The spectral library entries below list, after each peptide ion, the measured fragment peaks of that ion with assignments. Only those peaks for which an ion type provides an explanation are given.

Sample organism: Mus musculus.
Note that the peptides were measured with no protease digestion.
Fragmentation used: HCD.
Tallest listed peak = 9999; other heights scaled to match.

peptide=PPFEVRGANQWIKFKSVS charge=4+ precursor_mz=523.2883
[106.050, 2331] y1; [120.081, 3540] imm F; [159.092, 9999] imm W; [187.108, 1648] y2-H2O; [205.119, 1191] y2;
[217.134, 2605] PF-CO internal; [245.129, 1251] PF internal; [276.171, 1792] KF internal; [383.207, 1905] b7-H2O++; [471.225, 1355] b4;
[484.751, 1186] b9++; [499.022, 1449] y17++++; [499.273, 2080] y17++++ isotope; [540.639, 1424] y14+++; [548.781, 5820] b10++;
[567.314, 1440] y5; [600.331, 1520] b15+++; [641.820, 1750] b11++; [665.027, 5976] y17+++; [695.409, 3051] y6
Estimated probability: 0.99

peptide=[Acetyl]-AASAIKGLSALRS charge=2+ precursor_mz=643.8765
[185.093, 3661] b2; [254.114, 4840] b3-H2O; [272.125, 2120] b3; [325.151, 9631] b4-H2O; [329.183, 1531] GLSA internal;
[343.162, 7003] b4; [416.257, 1968] y8++; [533.306, 1476] y5; [703.411, 9999] y7; [831.506, 6662] y8;
[944.591, 2720] y9
Estimated probability: 0.99

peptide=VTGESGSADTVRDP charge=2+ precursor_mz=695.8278
[116.071, 2870] y1; [173.129, 9999] a2; [201.124, 9283] b2; [240.135, 4750] b3-H2O; [274.104, 2902] GES internal;
[288.120, 3342] TGE internal; [387.200, 3664] y3; [587.316, 4525] y5; [686.822, 2337] precursor-H2O++; [702.343, 4887] y6;
[773.380, 4101] y7; [860.413, 3570] y8; [917.434, 7043] y9; [1190.531, 6496] y12
Estimated probability: 0.99